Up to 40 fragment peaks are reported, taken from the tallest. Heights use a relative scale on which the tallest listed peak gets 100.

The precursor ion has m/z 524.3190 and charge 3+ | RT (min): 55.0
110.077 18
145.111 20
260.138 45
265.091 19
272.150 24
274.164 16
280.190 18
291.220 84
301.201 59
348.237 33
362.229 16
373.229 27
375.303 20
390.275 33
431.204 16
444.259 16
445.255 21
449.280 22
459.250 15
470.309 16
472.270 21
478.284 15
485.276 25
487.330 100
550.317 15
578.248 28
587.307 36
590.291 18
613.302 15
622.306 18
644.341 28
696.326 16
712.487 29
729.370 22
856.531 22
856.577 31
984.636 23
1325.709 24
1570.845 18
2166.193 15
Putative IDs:
1. [+144.1021]-DLVDGAPK[+144.1021]PVK[+144.1021] [confident]
PTMs: an iTRAQ 4-plex tag on the N-terminus, an iTRAQ 4-plex tag on K8 and an iTRAQ 4-plex tag on K11 | Theoretical neutral mass: 1569.9456 Da | Error: -6.6 ppm | Backbone bonds with an ion: 7 of 10 | Source protein: Large ribosomal subunit protein bL12 (rplL, B5ELX1) | Taxon: Acidithiobacillus ferrooxidans | Observed mass: 1569.935 Da | Residues whose order the peaks leave open: L2-D4, P7-K8
Fragment matches:
110.077 18 unknown
145.111 20 unknown
260.138 45 b1
265.091 19 unknown
272.150 24 unknown
274.164 16 unknown
280.190 18 unknown
291.220 84 y1
301.201 59 unknown
348.237 33 unknown
362.229 16 unknown
373.229 27 unknown
375.303 20 unknown
390.275 33 y2
431.204 16 unknown
444.259 16 unknown
445.255 21 unknown
449.280 22 unknown
459.250 15 unknown
470.309 16 y3-NH3
472.270 21 unknown
478.284 15 unknown
485.276 25 unknown
487.330 100 y3
550.317 15 unknown
578.248 28 unknown
587.307 36 b4
590.291 18 unknown
613.302 15 unknown
622.306 18 unknown
644.341 28 b5
696.326 16 unknown
712.487 29 unknown
729.370 22 unknown
856.531 22 unknown
856.577 31 y5
984.636 23 y7
1325.709 24 unknown
1570.845 18 unknown
2166.193 15 unknown

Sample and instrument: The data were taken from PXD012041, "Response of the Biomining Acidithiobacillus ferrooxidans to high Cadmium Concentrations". The sample was taken from Acidithiobacillus ferrooxidans ATCC 53993. Recorded for this sample: strain: ATCC 53993; material: cells; itraq mix: control (114), adapted to 100 mM CdSO4 (115), 60 min shock in 75 mM CdSO4 (116). Protein digestion was performed with trypsin. Instrument: TripleTOF 5600.